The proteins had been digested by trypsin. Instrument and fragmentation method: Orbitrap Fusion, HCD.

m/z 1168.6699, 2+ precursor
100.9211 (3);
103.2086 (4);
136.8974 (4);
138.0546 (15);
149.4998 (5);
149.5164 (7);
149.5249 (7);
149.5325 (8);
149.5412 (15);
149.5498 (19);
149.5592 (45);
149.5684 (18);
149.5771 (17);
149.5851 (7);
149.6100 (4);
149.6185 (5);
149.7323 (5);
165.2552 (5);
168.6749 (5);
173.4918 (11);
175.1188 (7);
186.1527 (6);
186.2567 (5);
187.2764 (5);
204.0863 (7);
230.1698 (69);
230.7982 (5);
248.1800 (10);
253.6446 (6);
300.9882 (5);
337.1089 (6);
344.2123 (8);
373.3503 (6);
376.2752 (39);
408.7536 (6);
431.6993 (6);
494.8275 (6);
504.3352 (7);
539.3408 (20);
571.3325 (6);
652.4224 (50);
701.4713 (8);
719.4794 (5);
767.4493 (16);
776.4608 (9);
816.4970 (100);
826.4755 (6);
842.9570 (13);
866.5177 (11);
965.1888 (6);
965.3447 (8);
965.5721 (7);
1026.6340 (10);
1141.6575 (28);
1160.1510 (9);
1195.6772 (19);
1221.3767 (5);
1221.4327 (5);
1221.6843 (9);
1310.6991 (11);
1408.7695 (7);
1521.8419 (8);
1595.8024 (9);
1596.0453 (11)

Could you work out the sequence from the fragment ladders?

In neutral form, the 2+ precursor at m/z 1168.6699 has a mass of 2335.325 Da.

y ladder, starting at 19.018 for water plus a proton, read from the C-terminus:
y1 376.2752: +357.2574 = K(+229.16)
y2 539.3408: +163.0656 = Y
y3 652.4224: +113.0816 = L/I
y4 767.4493: +115.0269 = D
y5 866.5177: +99.0684 = V
y ion 1195.6772: +329.1595 = a gap that this step does not resolve
y ion 1310.6991: +115.0219 = perhaps D
Final y -> MH+: 1025.63 = a gap that this step does not resolve

Take a proton (1.007) as the start and read the b series from the N-terminus:
b1 344.2123: +343.2050 = N with the terminal +229.16
b2 701.4713: +357.2590 = K(+229.16)
b3 816.4970: +115.0257 = D
b5 1026.6340: +210.1370 = a mass that would fit L/I + P
b6 1141.6575: +115.0235 = perhaps D

Partial sequence: [TMT6plex]-NK[TMT6plex]D[210.1370][115.0235][329.1595]VDLYK[TMT6plex]. Mass does not tell L from I, so L stands for either.

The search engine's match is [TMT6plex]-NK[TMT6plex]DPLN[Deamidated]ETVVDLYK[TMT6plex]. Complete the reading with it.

- PL: calculated 210.137, observed 210.1370
- N[Deamidated]: calculated 115.027, observed 115.0235
- ETV: calculated 329.159, observed 329.1595
The peptide's calculated mass is 2335.324 Da.

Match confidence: 99%
Peak labels:
230.1698: cleaved tag
344.2123: b1
376.2752: y1
539.3408: y2
652.4224: y3
701.4713: b2
767.4493: y4
816.4970: b3
842.9570: b11++
866.5177: y5
1026.6340: b5
1141.6575: b6
1160.1510: parent-NH3++
1195.6772: y8
1310.6991: y9